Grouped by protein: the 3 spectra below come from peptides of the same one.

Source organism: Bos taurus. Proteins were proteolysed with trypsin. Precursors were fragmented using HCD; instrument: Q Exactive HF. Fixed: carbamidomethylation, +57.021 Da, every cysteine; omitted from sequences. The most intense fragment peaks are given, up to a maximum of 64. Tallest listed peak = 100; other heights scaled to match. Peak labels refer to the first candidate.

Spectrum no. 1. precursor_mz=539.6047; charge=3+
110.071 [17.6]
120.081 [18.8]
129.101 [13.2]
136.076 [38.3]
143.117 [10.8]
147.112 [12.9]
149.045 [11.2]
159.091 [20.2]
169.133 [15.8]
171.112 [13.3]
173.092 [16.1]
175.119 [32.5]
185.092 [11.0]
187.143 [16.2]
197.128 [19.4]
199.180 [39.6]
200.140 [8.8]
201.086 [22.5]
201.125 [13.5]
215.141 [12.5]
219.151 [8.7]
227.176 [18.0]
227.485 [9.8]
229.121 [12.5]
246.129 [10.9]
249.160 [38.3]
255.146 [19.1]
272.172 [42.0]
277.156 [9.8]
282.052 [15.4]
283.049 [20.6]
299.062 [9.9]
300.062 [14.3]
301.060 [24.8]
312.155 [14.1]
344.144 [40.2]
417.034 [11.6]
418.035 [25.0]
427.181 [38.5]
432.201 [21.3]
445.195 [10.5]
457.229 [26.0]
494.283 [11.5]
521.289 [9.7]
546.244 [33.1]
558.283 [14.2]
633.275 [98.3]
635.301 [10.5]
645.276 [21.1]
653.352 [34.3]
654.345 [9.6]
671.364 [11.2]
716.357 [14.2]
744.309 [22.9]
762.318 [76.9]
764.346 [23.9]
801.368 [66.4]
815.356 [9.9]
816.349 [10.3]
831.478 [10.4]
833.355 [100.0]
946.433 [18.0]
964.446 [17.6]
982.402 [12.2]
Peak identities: 175.119 [y1 +R], 272.172 [y2 +P], 432.201 [y3 +C], 546.244 [y4 +N], 633.275 [y5 +S], 762.318 [y6 +E], 833.355 [y7 +A], 946.433 [y8 +I], 227.176 [b2 +IL], 457.229 [b4 +DD], 671.364 [b6 +LT], 255.146 [y2-NH3], 744.309 [y6-H2O], 653.352 [b6-H2O], 199.180 [a2], 173.092 [int. AE-CO], 187.143 [int. LT-CO], 197.128 [int. LT-H2O], 201.086 [int. AE], 215.141 [int. LT], 344.144 [int. LDD], 445.195 [int. DDLT]
Proposed peptide: ILDDLTIAESNCPR [very high, 99%]

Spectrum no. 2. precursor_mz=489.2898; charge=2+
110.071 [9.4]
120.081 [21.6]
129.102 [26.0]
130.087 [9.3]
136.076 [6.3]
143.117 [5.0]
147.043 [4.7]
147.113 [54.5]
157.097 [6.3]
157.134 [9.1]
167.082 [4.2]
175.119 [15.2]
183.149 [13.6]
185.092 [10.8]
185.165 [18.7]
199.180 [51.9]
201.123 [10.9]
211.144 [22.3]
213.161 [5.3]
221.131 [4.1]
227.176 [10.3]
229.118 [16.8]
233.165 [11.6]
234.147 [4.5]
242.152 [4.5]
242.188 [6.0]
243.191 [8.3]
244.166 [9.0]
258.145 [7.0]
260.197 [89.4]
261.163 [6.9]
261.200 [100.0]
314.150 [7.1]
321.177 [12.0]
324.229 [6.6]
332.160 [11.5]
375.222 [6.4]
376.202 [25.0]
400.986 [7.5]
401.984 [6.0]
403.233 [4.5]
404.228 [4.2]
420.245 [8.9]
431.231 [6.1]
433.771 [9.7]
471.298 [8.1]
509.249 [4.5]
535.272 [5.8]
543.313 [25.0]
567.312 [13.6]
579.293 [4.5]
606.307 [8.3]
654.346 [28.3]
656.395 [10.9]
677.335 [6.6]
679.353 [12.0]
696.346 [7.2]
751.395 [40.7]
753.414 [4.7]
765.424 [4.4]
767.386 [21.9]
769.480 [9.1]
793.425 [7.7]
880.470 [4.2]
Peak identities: 147.113 [y1 +K], 234.147 [y2 +S], 321.177 [y3 +S], 420.245 [y4 +V], 567.312 [y5 +F], 654.346 [y6 +S], 751.395 [y7 +P], 376.202 [y7++], 227.176 [b2 +LL], 324.229 [b3 +P], 129.102 [y1-H2O], 130.087 [y1-NH3], 199.180 [a2], 314.150 [int. PSF-H2O], 332.160 [int. PSF], 431.231 [int. PSFV], 120.081 [immonium F]
Proposed peptide: LLPSFVSSK [very high, 99%]

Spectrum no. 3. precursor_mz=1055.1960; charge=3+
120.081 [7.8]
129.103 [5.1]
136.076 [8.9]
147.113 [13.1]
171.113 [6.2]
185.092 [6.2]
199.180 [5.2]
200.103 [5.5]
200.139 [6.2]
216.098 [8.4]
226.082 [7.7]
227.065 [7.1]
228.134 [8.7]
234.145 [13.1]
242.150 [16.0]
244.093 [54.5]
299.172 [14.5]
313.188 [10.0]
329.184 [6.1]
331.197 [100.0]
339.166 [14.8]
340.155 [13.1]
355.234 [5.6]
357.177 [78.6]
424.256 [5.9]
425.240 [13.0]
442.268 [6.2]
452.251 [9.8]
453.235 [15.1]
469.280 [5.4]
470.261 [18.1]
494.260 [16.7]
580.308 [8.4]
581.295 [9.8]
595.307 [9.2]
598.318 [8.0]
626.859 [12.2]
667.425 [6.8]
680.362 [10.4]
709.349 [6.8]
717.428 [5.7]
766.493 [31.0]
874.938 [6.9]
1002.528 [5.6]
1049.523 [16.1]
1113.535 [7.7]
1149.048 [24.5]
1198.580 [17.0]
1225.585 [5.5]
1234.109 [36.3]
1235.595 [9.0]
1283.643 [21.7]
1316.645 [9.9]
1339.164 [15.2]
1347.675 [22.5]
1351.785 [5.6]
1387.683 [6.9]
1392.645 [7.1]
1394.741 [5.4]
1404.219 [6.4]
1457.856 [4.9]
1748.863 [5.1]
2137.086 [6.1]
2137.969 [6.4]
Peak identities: 147.113 [y1 +K], 234.145 [y2 +S], 331.197 [y3 +P], 494.260 [y4 +Y], 595.307 [y5 +T], 709.349 [y6 +N], 1392.645 [y11], 1748.863 [y14 +TVR], 874.938 [y14++], 1113.535 [y18++], 1149.048 [y19++ +A], 1198.580 [y20++ +V], 1234.109 [y21++ +A], 1283.643 [y22++ +V], 1347.675 [y23++ +Q], 1404.219 [y24++ +I], 244.093 [b2 +QD], 357.177 [b3 +L], 470.261 [b4 +I], 598.318 [b5 +Q], 129.103 [y1-H2O], 313.188 [y3-H2O], 1225.585 [y21-NH3++], 1339.164 [y23-NH3++], 226.082 [b2-H2O], 227.065 [b2-NH3], 339.166 [b3-H2O], 340.155 [b3-NH3], 452.251 [b4-H2O], 453.235 [b4-NH3], 580.308 [b5-H2O], 581.295 [b5-NH3], 680.362 [b6-NH3], 216.098 [a2], 329.184 [a3], 442.268 [a4], 1049.523 [precursor-NH3+++], 171.113 [int. VA], 185.092 [int. PS], 200.103 [int. AQ], 200.139 [int. QV-CO], 228.134 [int. QV], 242.150 [int. IQ], 299.172 [int. QVA], 355.234 [int. LIQ], 120.081 [immonium F], 136.076 [immonium Y]
Proposed peptide: QDLIQVAVAQYADTVRPEFYFNTYPSK [very high, 99%]

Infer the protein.
Collagen alpha-3(VI) chain (COL6A3, E1BB91).